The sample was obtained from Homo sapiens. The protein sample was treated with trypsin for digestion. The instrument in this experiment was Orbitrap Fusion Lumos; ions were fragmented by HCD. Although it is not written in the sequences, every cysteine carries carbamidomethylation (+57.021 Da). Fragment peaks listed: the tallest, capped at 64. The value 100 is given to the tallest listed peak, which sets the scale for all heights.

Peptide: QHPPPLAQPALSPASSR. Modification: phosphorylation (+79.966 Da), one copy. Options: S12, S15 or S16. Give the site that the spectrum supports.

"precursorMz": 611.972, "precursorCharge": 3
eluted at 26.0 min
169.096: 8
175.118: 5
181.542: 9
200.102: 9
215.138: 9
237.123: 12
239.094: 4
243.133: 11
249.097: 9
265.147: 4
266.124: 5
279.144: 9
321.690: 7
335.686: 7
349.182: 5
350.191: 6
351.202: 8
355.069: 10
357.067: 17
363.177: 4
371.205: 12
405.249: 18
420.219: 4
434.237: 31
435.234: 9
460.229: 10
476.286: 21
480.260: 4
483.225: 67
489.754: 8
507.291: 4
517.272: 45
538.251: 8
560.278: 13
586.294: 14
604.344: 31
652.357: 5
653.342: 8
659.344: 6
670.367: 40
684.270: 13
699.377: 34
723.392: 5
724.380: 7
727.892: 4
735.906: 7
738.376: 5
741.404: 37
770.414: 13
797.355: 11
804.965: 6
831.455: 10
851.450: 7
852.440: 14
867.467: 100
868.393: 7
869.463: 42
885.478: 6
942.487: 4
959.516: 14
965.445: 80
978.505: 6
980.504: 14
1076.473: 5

Localized to S12: QHPPPLAQPALS(+79.97)PASSR. Fits S12, not S15: y3 at 349.182, y4 at 420.219 and y5 at 517.272. What is seen for y3 at 349.182, y4 at 420.219 and y5 at 517.272 fits S12 and does not fit S16.

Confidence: almost certain
Interpreted peaks: 169.10 (internal PA); 175.12 (y1); 200.10 (internal AQ); 249.10 (b2-NH3); 266.12 (b2); 279.14 (b5 2+); 335.69 (b6 2+); 349.18 (y3); 350.19 (y7-H3PO4 2+); 363.18 (b3); 371.21 (b7 2+); 405.25 (internal PPPL); 420.22 (y4); 434.24 (y9-H3PO4 2+); 435.23 (b8 2+); 460.23 (b4); 476.29 (internal PPPLA); 483.23 (y9 2+); 507.29 (internal PPLAQ); 517.27 (y5); 538.25 (y10-H2O 2+); 586.29 (y6-H3PO4); 604.34 (internal PPPLAQ); 652.36 (b6-H2O); 653.34 (b6-NH3); 670.37 (b6); 684.27 (y6); 699.38 (y7-H3PO4); 723.39 (b7-H2O); 724.38 (b7-NH3); 735.91 (y15-H3PO4 2+); 741.40 (b7); 770.41 (y8-H3PO4); 797.36 (y7); 851.45 (b8-H2O); 852.44 (b8-NH3); 867.47 (y9-H3PO4); 868.39 (y8); 869.46 (b8); 965.45 (y9); 1076.47 (y10-NH3)